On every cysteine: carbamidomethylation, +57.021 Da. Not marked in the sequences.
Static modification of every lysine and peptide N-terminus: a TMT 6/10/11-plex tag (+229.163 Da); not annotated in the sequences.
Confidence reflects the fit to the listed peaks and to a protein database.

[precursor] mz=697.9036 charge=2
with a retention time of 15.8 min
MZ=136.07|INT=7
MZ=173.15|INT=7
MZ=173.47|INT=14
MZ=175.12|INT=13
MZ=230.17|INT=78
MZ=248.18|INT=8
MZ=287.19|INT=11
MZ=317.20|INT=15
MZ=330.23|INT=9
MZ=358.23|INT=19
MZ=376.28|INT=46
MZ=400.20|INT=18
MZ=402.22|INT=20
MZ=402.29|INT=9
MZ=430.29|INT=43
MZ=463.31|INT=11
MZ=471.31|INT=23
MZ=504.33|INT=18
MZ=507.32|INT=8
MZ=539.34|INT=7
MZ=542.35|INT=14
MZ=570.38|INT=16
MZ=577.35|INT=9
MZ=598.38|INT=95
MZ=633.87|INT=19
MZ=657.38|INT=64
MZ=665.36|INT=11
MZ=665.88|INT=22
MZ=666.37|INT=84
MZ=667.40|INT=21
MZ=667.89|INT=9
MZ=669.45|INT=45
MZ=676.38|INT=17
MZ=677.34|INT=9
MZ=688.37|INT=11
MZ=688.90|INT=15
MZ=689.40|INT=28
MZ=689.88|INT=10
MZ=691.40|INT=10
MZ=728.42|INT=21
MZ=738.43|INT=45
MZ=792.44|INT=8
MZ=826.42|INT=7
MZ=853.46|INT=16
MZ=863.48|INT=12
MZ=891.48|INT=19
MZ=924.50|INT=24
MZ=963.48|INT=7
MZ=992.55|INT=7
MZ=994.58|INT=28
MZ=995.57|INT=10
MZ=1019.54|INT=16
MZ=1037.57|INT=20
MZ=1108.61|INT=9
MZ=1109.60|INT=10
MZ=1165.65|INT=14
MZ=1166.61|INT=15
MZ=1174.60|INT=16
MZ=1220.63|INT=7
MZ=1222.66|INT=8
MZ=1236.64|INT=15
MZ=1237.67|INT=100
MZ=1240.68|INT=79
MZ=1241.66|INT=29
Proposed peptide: GAIADAYQK (firm)
Modified residues: only the fixed ones
Elemental formula: C57[13C]8H105N13[15N]2O18
Calculated mass: 1393.7971 Da
Precursor mass error: -3.2 ppm
Matched intensity: 38%
Backbone bonds with an ion: 8 of 8
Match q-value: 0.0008
From protein: 1-phosphatidylinositol 4-kinase (CHLRE_05g245550v5, A0A2K3DS70)
Position in protein: 2302-2310
Species: Chlamydomonas reinhardtii
Precursor neutral mass: 1393.793 Da
Order not shown by the fragments: none
Annotation:
  376.28 y1
  504.33 y2
  667.40 y3
  738.43 y4
  853.46 y5
  924.50 y6
  1037.57 y7
  1108.61 y8
  287.19 b1
  358.23 b2
  471.31 b3
  542.35 b4
  657.38 b5
  728.42 b6
  891.48 b7
  1019.54 b8
  330.23 a2
  863.48 a7
  688.90 parent-H2O++
  689.40 parent-NH3++
  136.07 immonium Y
  230.17 tag ion
  1109.60 y8 isotope

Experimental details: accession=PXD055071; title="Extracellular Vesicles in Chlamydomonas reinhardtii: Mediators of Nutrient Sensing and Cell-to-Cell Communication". Species: Chlamydomonas reinhardtii. The sample: material: extracellular vesicles from culture medium. The peptides come from proteins digested with trypsin. The peptide ions were fragmented by HCD; the mass spectrometer was Orbitrap Fusion.